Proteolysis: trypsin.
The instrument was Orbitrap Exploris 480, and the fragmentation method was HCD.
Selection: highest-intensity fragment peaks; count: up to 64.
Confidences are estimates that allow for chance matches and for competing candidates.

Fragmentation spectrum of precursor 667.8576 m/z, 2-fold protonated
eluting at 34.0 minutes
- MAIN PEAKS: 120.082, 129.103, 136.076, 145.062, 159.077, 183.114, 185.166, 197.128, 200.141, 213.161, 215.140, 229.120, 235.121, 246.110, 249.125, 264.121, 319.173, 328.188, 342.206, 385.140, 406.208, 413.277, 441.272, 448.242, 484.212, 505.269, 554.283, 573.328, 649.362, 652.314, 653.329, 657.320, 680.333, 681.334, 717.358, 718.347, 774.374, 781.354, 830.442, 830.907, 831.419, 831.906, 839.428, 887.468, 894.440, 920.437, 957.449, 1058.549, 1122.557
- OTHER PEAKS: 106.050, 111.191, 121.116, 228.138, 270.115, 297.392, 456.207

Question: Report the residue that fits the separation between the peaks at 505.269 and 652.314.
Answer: The spacing comes out at 147.045. That corresponds to methionine (M) with oxidation, residue mass 147.035.

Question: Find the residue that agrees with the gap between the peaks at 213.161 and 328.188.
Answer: The observed gap, 115.027, agrees with the residue mass of aspartate (D), 115.027.

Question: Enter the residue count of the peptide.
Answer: Residues: 12.

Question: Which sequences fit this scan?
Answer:
1. VLDLLEM[Oxidation]VSGSR [very high, 99%]

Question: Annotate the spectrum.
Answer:
m/z 1122.557: y10
m/z 781.354: y7
m/z 328.188: b3
m/z 185.166: a2
m/z 894.440: y8
m/z 717.358: y7-CH4SO
m/z 830.442: b7
m/z 1058.549: y10-CH4SO
m/z 652.314: y6
m/z 213.161: b2
m/z 406.208: y4
m/z 441.272: b4
m/z 505.269: y5
m/z 319.173: y3
m/z 413.277: a4
m/z 342.206: int LDL

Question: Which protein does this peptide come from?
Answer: NADH-quinone oxidoreductase subunit D (nuoD, A0A1M6KVT4, Desulfofundulus thermosubterraneus), residues 136 to 147.

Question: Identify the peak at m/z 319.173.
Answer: The peak at m/z 319.173 comes from y3, that is, the last 3 residues (GSR), charge 1+.

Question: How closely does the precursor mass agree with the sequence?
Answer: Compared with the calculated m/z (667.8529), the error amounts to +7.1 ppm.